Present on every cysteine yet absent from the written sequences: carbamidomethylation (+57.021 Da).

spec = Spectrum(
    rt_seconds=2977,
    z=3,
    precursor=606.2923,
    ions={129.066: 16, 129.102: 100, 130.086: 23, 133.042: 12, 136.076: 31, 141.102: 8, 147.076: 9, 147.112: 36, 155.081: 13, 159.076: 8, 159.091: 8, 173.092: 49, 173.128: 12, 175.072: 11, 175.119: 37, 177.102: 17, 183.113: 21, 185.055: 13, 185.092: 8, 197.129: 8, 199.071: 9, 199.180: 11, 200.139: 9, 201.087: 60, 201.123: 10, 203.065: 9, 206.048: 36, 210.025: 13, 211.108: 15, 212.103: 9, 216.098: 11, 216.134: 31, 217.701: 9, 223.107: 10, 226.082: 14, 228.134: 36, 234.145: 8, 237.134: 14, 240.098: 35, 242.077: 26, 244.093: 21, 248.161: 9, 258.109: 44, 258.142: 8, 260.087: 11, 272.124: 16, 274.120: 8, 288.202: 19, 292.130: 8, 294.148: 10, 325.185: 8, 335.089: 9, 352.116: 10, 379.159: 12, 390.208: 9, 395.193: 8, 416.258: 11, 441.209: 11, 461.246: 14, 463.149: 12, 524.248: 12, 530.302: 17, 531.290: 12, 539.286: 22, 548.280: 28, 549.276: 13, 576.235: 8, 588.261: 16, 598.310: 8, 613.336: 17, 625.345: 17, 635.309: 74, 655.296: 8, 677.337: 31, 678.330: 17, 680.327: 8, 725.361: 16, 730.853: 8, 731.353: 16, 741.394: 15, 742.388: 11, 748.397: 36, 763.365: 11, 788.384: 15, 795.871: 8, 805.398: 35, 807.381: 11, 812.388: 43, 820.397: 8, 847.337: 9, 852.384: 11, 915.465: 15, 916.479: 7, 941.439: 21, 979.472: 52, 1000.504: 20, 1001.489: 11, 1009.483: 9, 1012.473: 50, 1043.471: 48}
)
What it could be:
* INETTSKPVQMM(+15.99)FM(+15.99)K (prob. 70%)
* INETTSKPVQM(+15.99)MFM(+15.99)K (prob. 20%)
Source protein: Serpin B10 (SERPINB10, P48595)
Peak labels, taking the likeliest candidate:
- y1-H2O, 129.102
- y1-NH3, 130.086
- y1, 147.112
- a2, 200.139
- b2-NH3, 211.108
- b2, 228.134
- y2, 294.148
- y3, 441.209
- y4, 588.261
- y5-CH4SO, 655.296
- y11++, 680.327
- y12++, 730.853
- y14-CH4SO++, 820.397
- y6, 847.337
- y14++, 852.384
- y8-CH4SO, 979.472
- y8, 1043.471
Likely co-fragmented peptide: AEAESWYQTK/2 at m/z 606.78, with b2 201.087, y2 248.161, b3 272.124, y5 725.361, y6 812.388, y7 941.439, y8 1012.473

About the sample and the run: Material from Homo sapiens was analysed. Experimental condition: material: wound fluid; clinical group: fingertip amputation wound; treatment: silicone finger cap. Proteins were subjected to digestion with trypsin. For these measurements the instrument was Q Exactive HF.